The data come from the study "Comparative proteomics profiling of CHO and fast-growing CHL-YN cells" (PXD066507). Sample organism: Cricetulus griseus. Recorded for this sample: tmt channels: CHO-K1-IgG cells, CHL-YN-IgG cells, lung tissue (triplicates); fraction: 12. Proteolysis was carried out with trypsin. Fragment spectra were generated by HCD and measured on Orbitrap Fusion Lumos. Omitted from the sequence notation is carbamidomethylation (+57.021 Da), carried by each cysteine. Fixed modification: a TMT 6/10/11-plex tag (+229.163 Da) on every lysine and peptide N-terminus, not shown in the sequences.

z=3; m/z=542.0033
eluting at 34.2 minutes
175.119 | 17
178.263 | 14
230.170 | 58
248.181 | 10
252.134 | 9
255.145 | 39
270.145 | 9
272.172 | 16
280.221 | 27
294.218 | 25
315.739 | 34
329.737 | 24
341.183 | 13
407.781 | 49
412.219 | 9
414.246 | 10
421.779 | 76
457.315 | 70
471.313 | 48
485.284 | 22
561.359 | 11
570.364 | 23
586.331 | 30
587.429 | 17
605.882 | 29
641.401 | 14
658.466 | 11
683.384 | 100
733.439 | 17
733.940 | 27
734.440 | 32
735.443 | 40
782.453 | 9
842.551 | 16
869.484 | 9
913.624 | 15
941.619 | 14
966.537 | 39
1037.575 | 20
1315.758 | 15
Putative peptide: KAPSVPTAAAPR
Match confidence: firm
Modifications: only the fixed ones | Explained intensity: 69% | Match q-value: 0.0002 | Observed mass: 1622.988 Da
Matched peaks: 175.119 (y1+) | 272.172 (y2+) | 414.246 (y4+) | 485.284 (y5+) | 586.331 (y6+) | 683.384 (y7+) | 782.453 (y8+) | 869.484 (y9+) | 966.537 (y10+) | 1037.575 (y11+) | 587.429 (b1+) | 294.218 (b1++) | 658.466 (b2+) | 329.737 (b2++) | 842.551 (b4+) | 421.779 (b4++) | 941.619 (b5+) | 471.313 (b5++) | 570.364 (b7++) | 605.882 (b8++) | 641.401 (b9++) | 255.145 (y2-NH3+) | 561.359 (b7-H2O++) | 913.624 (a5+) | 252.134 (internal-PTA-H2O) | 270.145 (internal-PTA) | 341.183 (internal-PTAA) | 412.219 (internal-PTAAA) | 230.170 (whole tag)